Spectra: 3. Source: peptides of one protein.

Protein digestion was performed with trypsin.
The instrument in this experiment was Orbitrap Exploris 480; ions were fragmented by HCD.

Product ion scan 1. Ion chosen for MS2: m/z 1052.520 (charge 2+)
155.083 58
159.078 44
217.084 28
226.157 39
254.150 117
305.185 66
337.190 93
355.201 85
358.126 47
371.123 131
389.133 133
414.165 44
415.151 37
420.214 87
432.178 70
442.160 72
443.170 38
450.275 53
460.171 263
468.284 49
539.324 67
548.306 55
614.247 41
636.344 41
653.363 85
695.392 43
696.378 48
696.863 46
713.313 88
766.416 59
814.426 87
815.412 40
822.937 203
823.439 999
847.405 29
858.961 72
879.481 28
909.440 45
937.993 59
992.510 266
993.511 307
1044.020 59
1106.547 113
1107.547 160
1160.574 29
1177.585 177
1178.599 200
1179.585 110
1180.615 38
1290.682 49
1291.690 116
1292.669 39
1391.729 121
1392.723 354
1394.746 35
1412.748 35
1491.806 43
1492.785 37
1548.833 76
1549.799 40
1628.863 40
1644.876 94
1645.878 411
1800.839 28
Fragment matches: 305.19 -> y(3) +ASK; 420.21 -> y(4) +D; 548.31 -> y(5) +K; 766.42 -> y(7) +AF; 992.51 -> y(9) +PE; 1106.55 -> y(10) +N; 1177.59 -> y(11) +A; 1290.68 -> y(12) +I; 1391.73 -> y(13) +T; 696.38 -> y(13)^2; 1644.88 -> y(16) +PGV; 822.94 -> y(16)^2; 389.13 -> b(4); 460.17 -> b(5) +A; 614.25 -> b(7) +PG; 713.31 -> b(8) +V; 1160.57 -> y(11)-NH3; 814.43 -> y(16)-NH3^2; 371.12 -> b(4)-H2O; 442.16 -> b(5)-H2O; 909.44 -> b(10)-H2O; 432.18 -> a(5); 1044.02 -> precursor-NH3^2; 254.15 -> PGV internal; 355.20 -> PGVT internal; 468.28 -> PGVTI internal; 539.32 -> PGVTIA internal; 993.51 -> y(9) iso1
Candidate sequences:
1) DDTGAPGVTIANPEAFKDASK - 99%

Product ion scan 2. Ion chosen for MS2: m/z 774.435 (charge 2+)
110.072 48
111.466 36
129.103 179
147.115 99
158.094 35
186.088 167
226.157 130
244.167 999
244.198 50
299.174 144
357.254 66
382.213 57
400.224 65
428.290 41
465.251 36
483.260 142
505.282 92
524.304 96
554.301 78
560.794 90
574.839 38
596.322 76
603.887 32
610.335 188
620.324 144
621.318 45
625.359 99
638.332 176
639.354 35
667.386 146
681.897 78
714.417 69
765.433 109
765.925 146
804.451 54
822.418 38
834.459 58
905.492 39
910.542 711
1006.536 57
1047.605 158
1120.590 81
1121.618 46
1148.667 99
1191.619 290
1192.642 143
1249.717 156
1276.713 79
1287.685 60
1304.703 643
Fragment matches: 147.12 -> y(1) +K; 244.17 -> y(2) +P; 357.25 -> y(3) +L; 428.29 -> y(4) +A; 714.42 -> y(7) +TGQ; 910.54 -> y(9) +PV; 1047.61 -> y(10) +H; 524.30 -> y(10)^2; 1148.67 -> y(11) +T; 574.84 -> y(11)^2; 1249.72 -> y(12) +T; 625.36 -> y(12)^2; 681.90 -> y(13)^2 +L; 186.09 -> b(2) +NA; 299.17 -> b(3) +L; 400.22 -> b(4) +T; 638.33 -> b(6) +TH; 834.46 -> b(8) +PV; 1120.59 -> b(11) +TGQ; 560.79 -> b(11)^2; 1191.62 -> b(12) +A; 596.32 -> b(12)^2; 1304.70 -> b(13) +L; 129.10 -> y(1)-H2O; 226.16 -> y(2)-H2O; 382.21 -> b(4)-H2O; 483.26 -> b(5)-H2O; 620.32 -> b(6)-H2O; 1287.69 -> b(13)-NH3; 158.09 -> a(2); 610.34 -> a(6); 1276.71 -> a(13); 765.43 -> precursor-H2O^2; 765.93 -> precursor-NH3^2; 554.30 -> PVTGQA internal; 110.07 -> H immonium
Candidate sequences:
1) NALTTHPVTGQALPK - 99%

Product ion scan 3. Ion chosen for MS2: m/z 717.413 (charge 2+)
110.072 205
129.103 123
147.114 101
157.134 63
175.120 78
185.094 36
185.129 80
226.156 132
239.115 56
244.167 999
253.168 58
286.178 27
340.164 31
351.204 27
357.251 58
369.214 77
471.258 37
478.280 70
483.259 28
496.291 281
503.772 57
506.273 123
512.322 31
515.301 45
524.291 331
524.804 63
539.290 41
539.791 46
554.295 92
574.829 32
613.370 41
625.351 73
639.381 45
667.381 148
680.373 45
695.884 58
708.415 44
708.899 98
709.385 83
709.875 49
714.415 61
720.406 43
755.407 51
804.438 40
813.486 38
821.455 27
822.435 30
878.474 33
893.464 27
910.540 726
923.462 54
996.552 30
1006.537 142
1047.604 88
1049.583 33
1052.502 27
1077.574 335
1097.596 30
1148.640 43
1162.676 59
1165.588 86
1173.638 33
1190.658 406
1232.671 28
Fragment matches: 147.11 -> y(1) +K; 244.17 -> y(2) +P; 357.25 -> y(3) +L; 613.37 -> y(6) +GQA; 714.42 -> y(7) +T; 813.49 -> y(8) +V; 910.54 -> y(9) +P; 1047.60 -> y(10) +H; 1148.64 -> y(11) +T; 574.83 -> y(11)^2; 625.35 -> y(12)^2 +T; 185.13 -> b(2) +AL; 286.18 -> b(3) +T; 524.29 -> b(5) +TH; 720.41 -> b(7) +PV; 821.46 -> b(8) +T; 878.47 -> b(9) +G; 1006.54 -> b(10) +Q; 503.77 -> b(10)^2; 1077.57 -> b(11) +A; 539.29 -> b(11)^2; 1190.66 -> b(12) +L; 129.10 -> y(1)-H2O; 226.16 -> y(2)-H2O; 515.30 -> y(10)-H2O^2; 1232.67 -> y(12)-NH3; 369.21 -> b(4)-H2O; 506.27 -> b(5)-H2O; 1173.64 -> b(12)-NH3; 157.13 -> a(2); 496.29 -> a(5); 1049.58 -> a(11); 708.90 -> precursor-NH3^2; 239.12 -> TH internal; 340.16 -> TTH internal; 483.26 -> PVTGQ internal; 554.30 -> PVTGQA internal; 110.07 -> H immonium; 539.79 -> b(11)^2 iso1
Candidate sequences:
1) ALTTHPVTGQALPK - 99%

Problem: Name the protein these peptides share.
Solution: Aldehyde ferredoxin oxidoreductase (C3Y92_00790, A0A4V0YQC8, Solidesulfovibrio carbinolicus).

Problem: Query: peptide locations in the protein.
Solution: DDTGAPGVTIANPEAFKDASK (204-224), NALTTHPVTGQALPK (228-242), ALTTHPVTGQALPK (229-242).

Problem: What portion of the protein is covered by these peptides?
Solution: 6% (36 of 575 residues).